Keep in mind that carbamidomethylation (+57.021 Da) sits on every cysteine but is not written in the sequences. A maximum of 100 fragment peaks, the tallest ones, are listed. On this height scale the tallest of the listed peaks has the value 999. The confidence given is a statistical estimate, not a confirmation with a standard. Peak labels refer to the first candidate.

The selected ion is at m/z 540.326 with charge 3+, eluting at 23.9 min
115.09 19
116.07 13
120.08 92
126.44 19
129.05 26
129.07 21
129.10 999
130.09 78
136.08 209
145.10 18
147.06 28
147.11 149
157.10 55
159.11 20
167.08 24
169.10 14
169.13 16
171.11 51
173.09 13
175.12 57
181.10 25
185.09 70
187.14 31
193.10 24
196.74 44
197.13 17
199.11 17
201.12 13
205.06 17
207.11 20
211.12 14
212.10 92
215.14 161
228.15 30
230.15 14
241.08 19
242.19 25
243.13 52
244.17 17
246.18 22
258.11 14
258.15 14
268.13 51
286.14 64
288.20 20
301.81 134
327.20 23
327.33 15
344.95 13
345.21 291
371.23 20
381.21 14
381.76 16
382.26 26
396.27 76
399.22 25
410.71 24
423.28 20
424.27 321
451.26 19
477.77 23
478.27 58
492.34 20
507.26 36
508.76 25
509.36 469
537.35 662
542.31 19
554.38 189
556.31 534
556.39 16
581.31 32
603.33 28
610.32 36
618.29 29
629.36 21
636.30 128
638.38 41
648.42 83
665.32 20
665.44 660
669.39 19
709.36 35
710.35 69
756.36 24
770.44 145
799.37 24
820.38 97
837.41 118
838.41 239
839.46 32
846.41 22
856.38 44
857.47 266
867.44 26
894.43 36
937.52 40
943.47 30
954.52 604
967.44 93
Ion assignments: 147.11 is y1 +K; 345.21 is y3 +PT; 556.31 is y5 +PN; 669.39 is y6 +L; 770.44 is y7 +T; 857.47 is y8 +S; 954.52 is y9 +P; 477.77 is y9^2; 228.15 is b2 +RA; 424.27 is b4 +PV; 537.35 is b5 +I; 665.44 is b6 +K; 381.76 is b7^2 +P; 129.10 is y1-18; 130.09 is y1-17; 230.15 is y2-18; 116.07 is y2-17^2; 327.20 is y3-18; 839.46 is y8-18; 211.12 is b2-17; 648.42 is b6-17; 629.36 is b12-17^2; 396.27 is a4; 509.36 is a5; 157.10 is internal PS-28; 167.08 is internal PS-18; 169.10 is internal AP; 169.13 is internal PV-28; 171.11 is internal PT-28; 181.10 is internal PT-18; 185.09 is internal PS; 187.14 is internal TL-28; 197.13 is internal PV; 199.11 is internal PT; 212.10 is internal PN; 215.14 is internal TL; 242.19 is internal IK; 268.13 is internal PST-18; 286.14 is internal PST; 399.22 is internal PSTL; 610.32 is internal PSTLPN
Peptide candidates:
1) RAPVIKPSTLPNPTK - 99%
Modifications: none; Formula: C73H127N21O20; Monoisotopic mass: 1617.9566 Da; Bond coverage: 10 of 14; Source protein: ATP citrate synthase (acl2, A0A8S8ZNP2); Order not shown by the fragments: R1-A2, P3-V4, P11-N12, P13-T14

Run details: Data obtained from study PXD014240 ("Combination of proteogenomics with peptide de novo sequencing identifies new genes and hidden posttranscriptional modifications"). The sample was obtained from Sordaria macrospora. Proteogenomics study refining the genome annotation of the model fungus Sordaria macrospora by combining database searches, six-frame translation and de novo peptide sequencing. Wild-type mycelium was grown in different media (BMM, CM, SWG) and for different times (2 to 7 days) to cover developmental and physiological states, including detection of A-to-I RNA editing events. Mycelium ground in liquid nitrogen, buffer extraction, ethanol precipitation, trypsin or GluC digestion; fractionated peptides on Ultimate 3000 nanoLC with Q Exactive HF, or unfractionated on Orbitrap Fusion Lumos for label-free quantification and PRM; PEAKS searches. Sample conditions: strain: R19027 (wild type); genotype: wild type; genome: PRJNA391581; material: mycelium; time: 7 days; medium: BMM liquid medium; method: trypsin digestion, pH 8. The digestion used trypsin.